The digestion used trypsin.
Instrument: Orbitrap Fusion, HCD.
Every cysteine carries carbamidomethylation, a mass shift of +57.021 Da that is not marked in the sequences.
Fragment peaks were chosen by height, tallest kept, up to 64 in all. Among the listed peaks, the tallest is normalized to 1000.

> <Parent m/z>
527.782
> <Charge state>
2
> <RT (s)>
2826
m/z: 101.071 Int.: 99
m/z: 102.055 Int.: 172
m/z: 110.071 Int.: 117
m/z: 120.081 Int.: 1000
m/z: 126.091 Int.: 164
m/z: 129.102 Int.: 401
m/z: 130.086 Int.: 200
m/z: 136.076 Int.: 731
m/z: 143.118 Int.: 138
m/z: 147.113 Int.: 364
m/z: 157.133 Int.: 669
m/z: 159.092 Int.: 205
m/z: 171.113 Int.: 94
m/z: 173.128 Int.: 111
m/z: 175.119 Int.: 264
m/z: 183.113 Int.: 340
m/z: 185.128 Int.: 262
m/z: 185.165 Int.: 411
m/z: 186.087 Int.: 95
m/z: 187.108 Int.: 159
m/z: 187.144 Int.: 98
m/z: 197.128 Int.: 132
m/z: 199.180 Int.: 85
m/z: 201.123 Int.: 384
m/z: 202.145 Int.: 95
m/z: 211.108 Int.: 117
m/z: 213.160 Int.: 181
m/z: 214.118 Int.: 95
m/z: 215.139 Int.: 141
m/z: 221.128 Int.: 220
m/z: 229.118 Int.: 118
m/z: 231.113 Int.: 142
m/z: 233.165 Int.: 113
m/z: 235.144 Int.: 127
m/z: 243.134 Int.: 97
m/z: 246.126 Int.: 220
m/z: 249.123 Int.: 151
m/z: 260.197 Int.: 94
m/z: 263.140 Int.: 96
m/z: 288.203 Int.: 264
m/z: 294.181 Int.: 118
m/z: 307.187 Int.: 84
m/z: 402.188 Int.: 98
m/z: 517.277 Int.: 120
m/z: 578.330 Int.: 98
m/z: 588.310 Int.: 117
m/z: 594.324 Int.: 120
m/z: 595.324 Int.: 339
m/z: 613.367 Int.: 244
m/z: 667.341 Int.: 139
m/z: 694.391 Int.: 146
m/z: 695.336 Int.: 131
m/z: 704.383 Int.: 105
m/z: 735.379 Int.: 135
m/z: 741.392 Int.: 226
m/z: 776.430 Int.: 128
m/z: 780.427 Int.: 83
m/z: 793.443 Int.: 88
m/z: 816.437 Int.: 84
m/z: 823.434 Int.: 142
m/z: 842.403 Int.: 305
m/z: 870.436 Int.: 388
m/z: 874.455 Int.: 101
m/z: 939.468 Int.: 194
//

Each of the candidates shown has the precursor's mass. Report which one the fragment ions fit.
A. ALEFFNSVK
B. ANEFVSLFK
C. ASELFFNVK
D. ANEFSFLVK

Select A (ALEFFNSVK). A count of matched b and y ions gives 5 for A, 3 for B, 2 for C and 2 for D.

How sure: almost certain
Peak assignments:
y1: 147.11
y5: 594.32
y6: 741.39
y7: 870.44
b2: 185.13
y1-H2O: 129.10
y1-NH3: 130.09
a2: 157.13
E immonium: 102.06
F immonium: 120.08